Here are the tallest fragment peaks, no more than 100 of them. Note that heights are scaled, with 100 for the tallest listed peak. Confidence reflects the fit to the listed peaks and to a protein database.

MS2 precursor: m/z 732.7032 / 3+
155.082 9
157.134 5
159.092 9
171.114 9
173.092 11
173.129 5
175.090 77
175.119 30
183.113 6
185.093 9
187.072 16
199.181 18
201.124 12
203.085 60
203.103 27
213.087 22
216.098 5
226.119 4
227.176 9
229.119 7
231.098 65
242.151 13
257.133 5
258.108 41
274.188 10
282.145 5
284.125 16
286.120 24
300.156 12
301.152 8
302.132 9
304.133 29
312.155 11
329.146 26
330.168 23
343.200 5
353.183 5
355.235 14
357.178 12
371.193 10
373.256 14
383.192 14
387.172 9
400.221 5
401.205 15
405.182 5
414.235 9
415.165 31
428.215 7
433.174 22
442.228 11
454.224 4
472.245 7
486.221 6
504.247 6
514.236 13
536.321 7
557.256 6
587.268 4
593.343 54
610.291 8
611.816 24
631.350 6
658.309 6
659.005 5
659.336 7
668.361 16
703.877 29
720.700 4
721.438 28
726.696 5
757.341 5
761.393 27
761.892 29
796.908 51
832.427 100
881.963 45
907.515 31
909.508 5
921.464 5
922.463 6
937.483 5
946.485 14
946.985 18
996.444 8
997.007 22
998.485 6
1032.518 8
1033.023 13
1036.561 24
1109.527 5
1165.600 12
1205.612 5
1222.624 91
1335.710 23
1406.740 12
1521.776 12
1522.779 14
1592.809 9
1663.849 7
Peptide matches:
  MATEVAADALGEEWKGYVVR at M+1 | fairly confident, 90%
Theoretical neutral mass: 2194.0729 Da
Matched intensity: 83%
Cleavages seen: 19 of 19
Order taken from the database: none
Peaks accounted for:
| m/z | ion |
|---|---|
| 155.082 | AT-H2O internal |
| 159.092 | immonium W |
| 171.114 | VA internal |
| 173.092 | AT internal |
| 175.090 | a2 |
| 175.119 | y1 |
| 187.072 | AD internal |
| 201.124 | EV-CO internal |
| 203.085 | b2 |
| 203.103 | TE-CO internal |
| 213.087 | TE-H2O internal |
| 229.119 | EV internal |
| 231.098 | TE internal |
| 242.151 | VAA internal |
| 258.108 | AAD internal |
| 274.188 | y2 |
| 282.145 | EVA-H2O internal |
| 286.120 | b3-H2O |
| 300.156 | EVA internal |
| 304.133 | b3 |
| 312.155 | TEV-H2O internal |
| 329.146 | AADA internal |
| 330.168 | TEV internal |
| 357.178 | VAAD internal |
| 371.193 | EVAA internal |
| 373.256 | y3 |
| 401.205 | ATEV internal |
| 405.182 | a4 |
| 415.165 | b4-H2O |
| 433.174 | b4 |
| 514.236 | b5-H2O |
| 536.321 | y4 |
| 593.343 | y5 |
| 611.816 | y10++ |
| 668.361 | y11++ |
| 703.877 | y12++ |
| 721.438 | y6 |
| 726.696 | precursor-NH3+++ |
| 761.393 | y13++ |
| 761.892 | y13++ iso1 |
| 796.908 | y14++ |
| 832.427 | y15++ |
| 881.963 | y16++ |
| 907.515 | y7 |
| 937.483 | y17-H2O++ |
| 946.485 | y17++ |
| 946.985 | y17++ iso1 |
| 997.007 | y18++ |
| 1032.518 | y19++ |
| 1033.023 | y19++ iso1 |
| 1036.561 | y8 |
| 1165.600 | y9 |
| 1222.624 | y10 |
| 1335.710 | y11 |
| 1406.740 | y12 |
| 1521.776 | y13 |
| 1522.779 | y13 iso1 |
| 1592.809 | y14 |
| 1663.849 | y15 |

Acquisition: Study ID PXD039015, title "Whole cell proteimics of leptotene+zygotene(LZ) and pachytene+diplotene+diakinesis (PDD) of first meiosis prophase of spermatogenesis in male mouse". The sample originates from Mus musculus. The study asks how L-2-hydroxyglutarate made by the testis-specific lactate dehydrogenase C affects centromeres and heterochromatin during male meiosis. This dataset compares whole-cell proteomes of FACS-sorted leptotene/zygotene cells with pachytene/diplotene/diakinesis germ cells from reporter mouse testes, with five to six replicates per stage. Protein cleavage by trypsin. Instrument: Q Exactive Plus (fragmentation by HCD).